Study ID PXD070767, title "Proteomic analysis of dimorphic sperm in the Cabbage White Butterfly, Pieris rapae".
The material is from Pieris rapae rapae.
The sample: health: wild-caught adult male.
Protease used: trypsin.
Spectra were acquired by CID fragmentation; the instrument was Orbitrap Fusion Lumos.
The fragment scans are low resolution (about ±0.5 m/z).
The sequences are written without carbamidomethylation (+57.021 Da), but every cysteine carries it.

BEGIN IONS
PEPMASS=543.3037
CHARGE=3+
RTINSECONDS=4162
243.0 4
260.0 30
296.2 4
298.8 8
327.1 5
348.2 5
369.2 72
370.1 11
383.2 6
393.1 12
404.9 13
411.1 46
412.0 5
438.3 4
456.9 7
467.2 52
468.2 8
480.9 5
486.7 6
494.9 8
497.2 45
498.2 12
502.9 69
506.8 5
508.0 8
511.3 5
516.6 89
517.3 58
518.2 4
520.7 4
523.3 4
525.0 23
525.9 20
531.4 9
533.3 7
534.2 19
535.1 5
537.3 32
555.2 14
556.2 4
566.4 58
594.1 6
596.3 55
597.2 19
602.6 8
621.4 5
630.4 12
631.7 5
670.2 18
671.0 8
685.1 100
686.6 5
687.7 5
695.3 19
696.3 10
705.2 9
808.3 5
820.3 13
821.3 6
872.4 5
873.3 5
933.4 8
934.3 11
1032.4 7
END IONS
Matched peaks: 260.0 b2 | 298.8 y5^2 | 348.2 y6^2 | 369.2 y3 | 370.1 y3 M+1 | 404.9 y7^2 | 411.1 b8^2 | 467.2 b9^2 | 497.2 y4 | 498.2 y4 M+1 | 508.0 b10-H2O^2 | 516.6 b10^2 | 555.2 b5 | 556.2 b5 M+1 | 566.4 b11^2 | 596.3 y5 | 597.2 y5 M+1 | 621.4 b12-H2O^2 | 630.4 b12^2 | 685.1 y13^2 | 695.3 y6 | 696.3 y6 M+1 | 808.3 y7 | 820.3 b8 | 821.3 b8 M+1 | 933.4 b9 | 1032.4 b10
What it could be:
#1 VCPPTPPALVVQPPR (99%)
Mods: only the fixed ones
Calculated mass: 1626.8916 Da
Bond coverage: 7 of 14
Measured neutral mass: 1626.889 Da
Order not fixed by the main ion series: V1-C2, P3-T5, P6-A8, P13-R15